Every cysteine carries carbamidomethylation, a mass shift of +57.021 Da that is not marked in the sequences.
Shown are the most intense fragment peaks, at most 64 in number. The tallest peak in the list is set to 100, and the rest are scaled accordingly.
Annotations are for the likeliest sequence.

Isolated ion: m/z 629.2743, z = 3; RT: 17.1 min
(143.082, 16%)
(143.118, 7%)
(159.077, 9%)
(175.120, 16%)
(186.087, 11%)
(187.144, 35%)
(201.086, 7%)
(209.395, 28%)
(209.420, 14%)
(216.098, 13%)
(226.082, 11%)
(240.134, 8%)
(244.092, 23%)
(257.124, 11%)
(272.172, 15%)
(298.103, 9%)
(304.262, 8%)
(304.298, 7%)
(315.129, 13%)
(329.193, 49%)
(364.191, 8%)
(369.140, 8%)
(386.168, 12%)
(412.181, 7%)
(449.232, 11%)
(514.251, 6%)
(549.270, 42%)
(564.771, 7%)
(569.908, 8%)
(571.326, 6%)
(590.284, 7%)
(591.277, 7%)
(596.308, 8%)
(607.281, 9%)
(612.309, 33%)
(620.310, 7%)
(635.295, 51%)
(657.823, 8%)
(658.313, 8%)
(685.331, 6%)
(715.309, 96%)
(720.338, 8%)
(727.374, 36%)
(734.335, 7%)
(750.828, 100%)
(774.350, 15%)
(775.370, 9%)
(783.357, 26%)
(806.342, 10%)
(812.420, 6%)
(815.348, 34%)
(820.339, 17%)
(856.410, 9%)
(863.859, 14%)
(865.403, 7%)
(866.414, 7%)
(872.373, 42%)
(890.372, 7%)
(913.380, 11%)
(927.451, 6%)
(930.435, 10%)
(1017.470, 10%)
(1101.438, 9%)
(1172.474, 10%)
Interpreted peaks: {"175.120": "y1 +R", "329.193": "y3 +PG", "612.309": "y6 +PGE", "449.232": "y8^2 +RE", "549.270": "y10^2 +AE", "635.295": "y12^2 +GD", "715.309": "y13^2 +C", "750.828": "y14^2 +A", "815.348": "y15^2 +E", "872.373": "y16^2 +N", "143.082": "b2 +AA", "257.124": "b3 +N", "386.168": "b4 +E", "806.342": "y15-H2O^2", "863.859": "y16-NH3^2", "369.140": "b4-NH3", "186.087": "internal-AN", "201.086": "internal-EA", "216.098": "internal-NE-CO", "226.082": "internal-NE-H2O", "244.092": "internal-NE", "315.129": "internal-ANE"}
Potential peptides:
#1 AANEACGDAEREPGEPGR (confidence 0.99)
Modified residues: only the fixed ones
Formula: C73H116N26O31S
Calculated monoisotopic mass: 1884.8021 Da
Cleavages seen: 10 of 17
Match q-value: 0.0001
Protein: Uncharacterized protein (TGGT1_253020, S7VVV7)
Position in protein: 164-181
Measured neutral mass: 1884.801 Da

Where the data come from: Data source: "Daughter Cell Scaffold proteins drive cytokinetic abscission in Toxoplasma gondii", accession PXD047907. The sample was prepared from Toxoplasma gondii GT1. Proteins were digested with trypsin. Analysis was carried out on Q Exactive.